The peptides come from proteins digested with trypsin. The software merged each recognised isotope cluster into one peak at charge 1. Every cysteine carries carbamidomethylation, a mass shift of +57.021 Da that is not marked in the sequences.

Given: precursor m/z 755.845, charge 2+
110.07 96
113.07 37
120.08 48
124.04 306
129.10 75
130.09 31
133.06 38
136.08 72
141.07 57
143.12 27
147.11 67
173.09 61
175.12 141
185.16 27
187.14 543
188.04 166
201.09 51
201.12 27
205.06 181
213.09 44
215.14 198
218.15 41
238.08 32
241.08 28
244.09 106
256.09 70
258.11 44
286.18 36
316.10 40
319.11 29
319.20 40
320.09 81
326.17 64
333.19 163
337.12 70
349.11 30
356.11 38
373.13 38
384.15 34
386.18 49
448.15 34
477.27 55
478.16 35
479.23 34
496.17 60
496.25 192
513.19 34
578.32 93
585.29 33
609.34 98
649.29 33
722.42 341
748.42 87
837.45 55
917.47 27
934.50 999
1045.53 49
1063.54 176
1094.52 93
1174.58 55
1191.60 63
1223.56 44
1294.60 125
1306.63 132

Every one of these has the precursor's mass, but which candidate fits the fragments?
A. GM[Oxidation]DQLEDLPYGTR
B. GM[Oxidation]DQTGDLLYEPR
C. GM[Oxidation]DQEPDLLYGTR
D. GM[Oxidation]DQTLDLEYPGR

Choose C, GM[Oxidation]DQEPDLLYGTR.

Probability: 0.99
Matched peaks:
136.08  imm Y
141.07  b2-CH4SO
175.12  y1
205.06  b2
213.09  internal-PD
244.09  internal-DQ
256.09  b3-CH4SO
258.11  internal-QE
320.09  b3
326.17  internal-PDL
333.19  y3
373.13  internal-DQE
384.15  b4-CH4SO
448.15  b4
479.23  y4-NH3
496.25  y4
513.19  b5-CH4SO
609.34  y5
722.42  y6
837.45  y7
917.47  y8-NH3
934.50  y8
1045.53  y9-H2O
1063.54  y9
1174.58  y10-NH3
1191.60  y10
1306.63  y11